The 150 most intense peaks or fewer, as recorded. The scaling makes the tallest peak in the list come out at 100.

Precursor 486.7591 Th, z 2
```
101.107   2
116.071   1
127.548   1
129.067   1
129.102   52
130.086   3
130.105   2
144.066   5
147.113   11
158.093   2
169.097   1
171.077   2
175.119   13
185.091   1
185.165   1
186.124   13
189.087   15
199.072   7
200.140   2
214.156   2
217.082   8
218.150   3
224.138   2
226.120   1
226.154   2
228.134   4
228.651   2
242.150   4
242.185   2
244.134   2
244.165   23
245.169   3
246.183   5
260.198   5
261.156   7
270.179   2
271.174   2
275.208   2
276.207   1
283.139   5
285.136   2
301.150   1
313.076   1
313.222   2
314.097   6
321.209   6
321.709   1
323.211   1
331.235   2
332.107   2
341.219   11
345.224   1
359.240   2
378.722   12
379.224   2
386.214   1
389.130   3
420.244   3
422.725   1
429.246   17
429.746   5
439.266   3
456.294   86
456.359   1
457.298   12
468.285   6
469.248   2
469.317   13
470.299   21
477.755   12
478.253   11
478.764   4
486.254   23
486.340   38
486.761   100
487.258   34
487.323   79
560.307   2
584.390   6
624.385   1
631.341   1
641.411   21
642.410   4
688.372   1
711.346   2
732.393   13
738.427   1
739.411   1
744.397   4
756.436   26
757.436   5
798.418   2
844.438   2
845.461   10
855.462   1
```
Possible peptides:
- DTDGKPALR, probability 0.99
Formula: C40H69N13O15 | Calculated monoisotopic mass: 971.5036 Da | Backbone bonds with an ion: 7 of 8 | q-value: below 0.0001 | Source protein: Glycine dehydrogenase (decarboxylating) (gcvP, F0RED0) | Position in protein: 303-311 | Neutral mass: 971.504 Da
Assignments: y(1) at 175.119, y(3) at 359.240, y(4) at 456.294, y(4)(2+) at 228.651, y(5) at 584.390, y(6) at 641.411, y(6)(2+) at 321.209, y(7) at 756.436, y(7)(2+) at 378.722, y(8)(2+) at 429.246, b(2) at 217.082, b(3) at 332.107, b(4) at 389.130, y(1)-NH3 at 158.093, y(2)-NH3 at 271.174, y(4)-NH3 at 439.266, y(6)-NH3 at 624.385, y(7)-H2O at 738.427, y(7)-NH3 at 739.411, y(8)-H2O(2+) at 420.244, b(2)-H2O at 199.072, b(3)-H2O at 314.097, a(2) at 189.087, parent-H2O(2+) at 477.755, parent(2+) at 486.761, internal-PA at 169.097, internal-GK at 186.124, internal-KP at 226.154, internal-DGK at 301.150, imm. K at 101.107, y(6)(2+) isotope at 321.709, y(7)(2+) isotope at 379.224, y(8)(2+) isotope at 429.746, y(4) isotope at 457.298, parent-H2O(2+) isotope at 478.253, parent(2+) isotope at 487.258, y(6) isotope at 642.410, y(7) isotope at 757.436

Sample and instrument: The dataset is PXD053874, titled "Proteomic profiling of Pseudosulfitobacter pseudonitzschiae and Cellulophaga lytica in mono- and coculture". Species listed for the study: Cellulophaga lytica and Pseudosulfitobacter pseudonitzschiae. Conditions of this sample: material: cells from agar colonies; medium: RMAR agar (1.2% agar). Enzymatic digestion was performed using trypsin. Fragment spectra were generated by HCD and measured on Orbitrap Exploris 480.